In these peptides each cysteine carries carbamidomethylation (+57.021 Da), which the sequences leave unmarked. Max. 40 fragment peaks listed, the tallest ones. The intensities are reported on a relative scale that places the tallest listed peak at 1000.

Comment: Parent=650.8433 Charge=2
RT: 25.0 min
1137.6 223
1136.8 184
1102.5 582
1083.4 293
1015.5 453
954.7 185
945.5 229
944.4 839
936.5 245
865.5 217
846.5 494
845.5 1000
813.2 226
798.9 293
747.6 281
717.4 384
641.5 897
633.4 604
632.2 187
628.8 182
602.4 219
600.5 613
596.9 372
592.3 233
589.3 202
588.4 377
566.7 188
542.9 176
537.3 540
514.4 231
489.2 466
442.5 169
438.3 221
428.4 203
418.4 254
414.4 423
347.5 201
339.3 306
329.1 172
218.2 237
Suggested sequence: TPSAVQEVAAEAK
How sure: almost certain
Monoisotopic mass: 1299.6670 Da | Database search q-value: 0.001 | Protein match: Thimet oligopeptidase A, putative (Tb07.8P12.250, Q57U35) | Residues: 22-34 | Precursor neutral mass: 1299.672 Da | Order taken from the database: A12-K13
Annotation: 218.2 y2, 329.1 a4 or y3-18, 339.3 b4-18, 418.4 y4, 428.4 a5, 438.3 b5-18, 489.2 y5, 542.9 y11-18^2, 588.4 y6, 600.5 y12^2, 641.5 precursor-18^2, 717.4 y7, 845.5 y8, 846.5 y8 13C, 865.5 b9-18, 936.5 b10-18, 944.4 y9, 945.5 y9 13C, 954.7 b10, 1015.5 y10, 1083.4 b11, 1102.5 y11, 1137.6 b12-17

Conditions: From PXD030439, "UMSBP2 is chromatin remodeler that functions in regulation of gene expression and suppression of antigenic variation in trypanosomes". Material from Trypanosoma brucei was analysed. Proteolysis was carried out with trypsin. The measurements used LTQ Orbitrap as the mass spectrometer and CID for fragmentation. Fragment masses are of low resolution, good to about 0.5 m/z.